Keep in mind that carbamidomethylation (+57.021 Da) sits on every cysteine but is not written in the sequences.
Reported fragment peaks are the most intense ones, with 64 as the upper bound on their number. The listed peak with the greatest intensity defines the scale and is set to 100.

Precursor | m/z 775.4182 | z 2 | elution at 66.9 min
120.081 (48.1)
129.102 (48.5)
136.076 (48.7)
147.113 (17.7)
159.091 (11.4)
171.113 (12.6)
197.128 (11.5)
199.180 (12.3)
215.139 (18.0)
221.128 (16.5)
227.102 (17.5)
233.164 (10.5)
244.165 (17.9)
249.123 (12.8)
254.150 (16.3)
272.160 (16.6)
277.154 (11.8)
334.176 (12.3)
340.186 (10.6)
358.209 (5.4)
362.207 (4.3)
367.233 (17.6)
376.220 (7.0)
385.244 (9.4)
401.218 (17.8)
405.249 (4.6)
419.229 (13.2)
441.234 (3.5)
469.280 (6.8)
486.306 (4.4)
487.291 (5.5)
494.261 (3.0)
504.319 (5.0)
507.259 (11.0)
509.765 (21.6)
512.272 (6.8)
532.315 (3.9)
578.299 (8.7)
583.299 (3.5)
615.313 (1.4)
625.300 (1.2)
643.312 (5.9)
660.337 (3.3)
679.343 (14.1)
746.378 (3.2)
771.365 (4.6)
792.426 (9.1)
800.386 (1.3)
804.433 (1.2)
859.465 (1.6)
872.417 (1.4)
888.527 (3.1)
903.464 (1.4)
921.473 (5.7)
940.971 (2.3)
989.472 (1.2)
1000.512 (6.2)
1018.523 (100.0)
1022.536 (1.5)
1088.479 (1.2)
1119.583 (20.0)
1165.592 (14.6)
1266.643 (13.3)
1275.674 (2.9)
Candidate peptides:
  LGITFPEITAMQTK | confident, 99%
Mods: none
Calculated mass: 1548.8222 Da
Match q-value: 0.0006
Order taken from the database: L1-G2, Q12-T13
Peak assignments: 120.081 [imm. F]; 129.102 [y1-18]; 147.113 [y1]; 171.113 [b2]; 197.128 [internal IT-18]; 215.139 [internal IT]; 221.128 [internal TF-28]; 227.102 [internal PE]; 249.123 [internal TF]; 254.150 [internal GIT-18]; 272.160 [internal GIT]; 340.186 [internal PEI]; 358.209 [y3-18]; 362.207 [internal ITF]; 367.233 [b4-18]; 376.220 [y3]; 385.244 [b4]; 419.229 [internal GITF]; 441.234 [internal PEIT]; 504.319 [a5]; 507.259 [y4]; 509.765 [y9^2]; 512.272 [internal PEITA]; 532.315 [b5]; 578.299 [y5]; 583.299 [y10^2]; 643.312 [internal PEITAM]; 679.343 [y6]; 792.426 [y7]; 903.464 [y8-18]; 921.473 [y8]; 1000.512 [y9-18]; 1018.523 [y9]; 1165.592 [y10]; 1266.643 [y11]

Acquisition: Protein cleavage by trypsin. Mass spectrometer used: Q Exactive HF.